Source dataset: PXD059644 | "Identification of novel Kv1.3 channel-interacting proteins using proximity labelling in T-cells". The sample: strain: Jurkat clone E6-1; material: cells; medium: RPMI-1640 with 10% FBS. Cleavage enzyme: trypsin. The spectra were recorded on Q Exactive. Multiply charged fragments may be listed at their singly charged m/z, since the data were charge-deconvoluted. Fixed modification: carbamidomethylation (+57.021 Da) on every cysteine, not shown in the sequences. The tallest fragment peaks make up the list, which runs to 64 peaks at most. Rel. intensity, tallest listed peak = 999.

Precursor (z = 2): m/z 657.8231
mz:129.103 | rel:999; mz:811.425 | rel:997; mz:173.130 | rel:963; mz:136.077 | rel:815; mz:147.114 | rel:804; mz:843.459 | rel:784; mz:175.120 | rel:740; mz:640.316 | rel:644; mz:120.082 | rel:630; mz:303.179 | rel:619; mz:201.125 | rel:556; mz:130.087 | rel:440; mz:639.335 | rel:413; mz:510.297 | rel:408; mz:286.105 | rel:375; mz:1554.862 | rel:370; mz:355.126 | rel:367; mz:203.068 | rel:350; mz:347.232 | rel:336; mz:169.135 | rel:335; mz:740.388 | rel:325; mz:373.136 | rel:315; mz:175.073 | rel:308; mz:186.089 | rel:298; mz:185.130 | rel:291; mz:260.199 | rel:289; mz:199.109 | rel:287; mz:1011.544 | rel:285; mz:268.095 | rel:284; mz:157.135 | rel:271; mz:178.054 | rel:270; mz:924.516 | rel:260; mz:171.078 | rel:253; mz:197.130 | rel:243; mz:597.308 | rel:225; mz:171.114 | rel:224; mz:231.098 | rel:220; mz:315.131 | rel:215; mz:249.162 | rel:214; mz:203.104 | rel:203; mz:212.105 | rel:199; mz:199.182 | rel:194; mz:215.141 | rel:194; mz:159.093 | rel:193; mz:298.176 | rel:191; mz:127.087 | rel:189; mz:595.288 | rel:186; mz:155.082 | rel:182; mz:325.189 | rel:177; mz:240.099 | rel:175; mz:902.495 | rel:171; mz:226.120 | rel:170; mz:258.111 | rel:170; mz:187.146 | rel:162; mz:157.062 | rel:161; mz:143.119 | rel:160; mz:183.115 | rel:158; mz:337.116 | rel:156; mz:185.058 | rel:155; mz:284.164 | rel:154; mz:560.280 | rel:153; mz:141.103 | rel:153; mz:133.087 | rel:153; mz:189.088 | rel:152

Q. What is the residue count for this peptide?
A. Residues: 12.

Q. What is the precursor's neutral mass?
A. Using (m/z − 1.00728) × 2, the mass is 1313.632 Da.

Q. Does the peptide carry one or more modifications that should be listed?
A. No reportable modification.

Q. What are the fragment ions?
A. 147.114 -> y1; 260.199 -> y2; 347.232 -> y3; 510.297 -> y4; 639.335 -> y5; 740.388 -> y6; 811.425 -> y7; 924.516 -> y8; 1011.544 -> y9; 203.068 -> b2; 129.103 -> y1-H2O; 130.087 -> y1-NH3; 185.058 -> b2-H2O; 286.105 -> b3-H2O; 373.136 -> b4-H2O; 175.073 -> a2; 136.077 -> imm(Y)

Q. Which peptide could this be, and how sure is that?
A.
* DSTSIATEYSLK	secure, 99%